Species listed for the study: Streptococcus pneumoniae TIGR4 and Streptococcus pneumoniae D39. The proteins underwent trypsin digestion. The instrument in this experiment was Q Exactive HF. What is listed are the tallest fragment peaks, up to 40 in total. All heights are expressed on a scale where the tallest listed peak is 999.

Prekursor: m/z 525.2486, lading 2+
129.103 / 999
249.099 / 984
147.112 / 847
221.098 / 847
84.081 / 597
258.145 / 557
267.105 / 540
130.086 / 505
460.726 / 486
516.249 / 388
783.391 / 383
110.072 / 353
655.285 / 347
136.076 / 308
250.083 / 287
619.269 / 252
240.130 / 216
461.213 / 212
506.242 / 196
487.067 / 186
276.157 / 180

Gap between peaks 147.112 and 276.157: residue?
The distance between the peaks is 129.045, which fits the residue mass of glutamate (E), 129.043.

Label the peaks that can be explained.
- 147.112: y(1) +K
- 276.157: y(2) +E
- 655.285: y(5) +ESY
- 783.391: y(6) +K
- 460.726: y(7)^2 +H
- 267.105: b(2) +EH
- 129.103: y(1)-H2O
- 130.086: y(1)-NH3
- 258.145: y(2)-H2O
- 249.099: b(2)-H2O
- 506.242: b(4)-H2O
- 516.249: precursor-H2O^2
- 84.081: K-NH3 immonium
- 110.072: H immonium
- 136.076: Y immonium

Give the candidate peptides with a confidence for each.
{"EHKESYEK": "99%"}

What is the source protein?
NADH oxidase (nox, A0A0H2UQZ4, Streptococcus pneumoniae), residues 99 to 106.

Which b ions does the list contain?
b2.

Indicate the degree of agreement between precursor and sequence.
Theoretical m/z = 525.2485, thus error = +0.1 ppm.

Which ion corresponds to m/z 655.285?
Peak m/z 655.285 -> y(5): the last 5 residues (ESYEK), charge 1+.